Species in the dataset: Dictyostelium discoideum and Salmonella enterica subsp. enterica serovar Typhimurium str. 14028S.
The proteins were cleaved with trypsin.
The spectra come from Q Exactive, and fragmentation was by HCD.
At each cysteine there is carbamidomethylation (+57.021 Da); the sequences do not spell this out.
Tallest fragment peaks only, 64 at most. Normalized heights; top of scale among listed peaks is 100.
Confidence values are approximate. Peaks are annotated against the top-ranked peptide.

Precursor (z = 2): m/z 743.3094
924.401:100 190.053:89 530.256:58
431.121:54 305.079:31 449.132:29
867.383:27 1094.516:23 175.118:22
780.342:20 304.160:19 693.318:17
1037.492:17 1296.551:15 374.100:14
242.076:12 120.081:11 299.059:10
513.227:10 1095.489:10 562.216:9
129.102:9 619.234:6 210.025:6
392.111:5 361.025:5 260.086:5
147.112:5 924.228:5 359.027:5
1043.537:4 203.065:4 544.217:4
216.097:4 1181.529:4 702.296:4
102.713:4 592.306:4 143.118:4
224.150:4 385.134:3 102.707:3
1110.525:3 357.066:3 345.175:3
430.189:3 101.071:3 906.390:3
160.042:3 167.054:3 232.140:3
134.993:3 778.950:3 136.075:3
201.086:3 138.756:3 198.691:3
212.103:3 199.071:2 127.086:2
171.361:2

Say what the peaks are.
- 175.12: y(1) +R
- 304.16: y(2) +E
- 530.26: y(4) +PE
- 693.32: y(5) +Y
- 780.34: y(6) +S
- 867.38: y(7) +S
- 924.40: y(8) +G
- 1037.49: y(9) +L
- 1094.52: y(10) +G
- 1181.53: y(11) +S
- 190.05: b(1) +[Acetyl]-M[Oxidation]
- 305.08: b(2) +D
- 392.11: b(3) +S
- 449.13: b(4) +G
- 562.22: b(5) +L
- 619.23: b(6) +G
- 513.23: y(4)-NH3
- 906.39: y(8)-H2O
- 374.10: b(3)-H2O
- 385.13: b(4)-CH4SO
- 431.12: b(4)-H2O
- 203.07: internal-DS
- 242.08: internal-DSG-H2O
- 260.09: internal-DSG
- 345.18: internal-LGSS
- 136.08: immonium Y

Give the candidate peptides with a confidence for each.
[Acetyl]-M[Oxidation]DSGLGSSYPEER (99%)

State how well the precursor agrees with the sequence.
Taking 743.3117 as the calculated m/z, the error equals -3.2 ppm.

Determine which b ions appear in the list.
b1, b2, b3, b4, b5 and b6.

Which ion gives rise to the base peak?
m/z 924.401 = y(8); the last 8 residues (GSSYPEER), charge 1+.